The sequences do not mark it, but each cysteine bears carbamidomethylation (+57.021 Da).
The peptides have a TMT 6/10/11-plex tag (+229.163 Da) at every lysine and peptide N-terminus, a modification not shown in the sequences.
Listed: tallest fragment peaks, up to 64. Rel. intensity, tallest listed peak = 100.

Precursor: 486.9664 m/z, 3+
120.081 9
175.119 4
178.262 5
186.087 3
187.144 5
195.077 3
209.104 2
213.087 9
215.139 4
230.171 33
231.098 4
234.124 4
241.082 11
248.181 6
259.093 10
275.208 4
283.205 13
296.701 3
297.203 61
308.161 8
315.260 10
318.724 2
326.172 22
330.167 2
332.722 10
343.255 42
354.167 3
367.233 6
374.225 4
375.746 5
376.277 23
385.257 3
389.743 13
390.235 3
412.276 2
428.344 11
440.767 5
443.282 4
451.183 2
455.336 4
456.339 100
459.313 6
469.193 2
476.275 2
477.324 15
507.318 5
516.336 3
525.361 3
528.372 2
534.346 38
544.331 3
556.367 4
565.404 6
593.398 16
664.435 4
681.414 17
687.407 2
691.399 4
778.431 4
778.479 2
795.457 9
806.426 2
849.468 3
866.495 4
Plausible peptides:
1. LIHANFGTK [99%]
Molecular formula: C62[13C]8H113N15[15N]2O16
Calculated mass: 1457.8760 Da
Cleavages seen: 8 of 8
Observed mass: 1457.877 Da
Matched peaks:
- 120.08: imm(F)
- 186.09: int. AN
- 209.10: int. HA
- 230.17: intact tag
- 297.20: b3^2
- 315.26: a1
- 332.72: b4^2
- 343.26: b1
- 376.28: y1
- 389.74: b5^2
- 428.34: a2
- 456.34: b2
- 459.31: y2-18
- 477.32: y2
- 516.34: y3-18
- 534.35: y3
- 565.40: a3
- 593.40: b3
- 664.44: b4
- 681.41: y4
- 778.43: y5-17
- 778.48: b5
- 795.46: y5
- 849.47: y6-17
- 866.50: y6

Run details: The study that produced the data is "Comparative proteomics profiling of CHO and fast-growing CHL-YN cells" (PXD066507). Species sampled: Cricetulus griseus. Recorded for this sample: tmt channels: CHO-K1-IgG cells, CHL-YN-IgG cells, lung tissue (triplicates); fraction: 24. Proteins were proteolysed with trypsin. For these measurements the instrument was Orbitrap Fusion Lumos and fragmentation was done by HCD.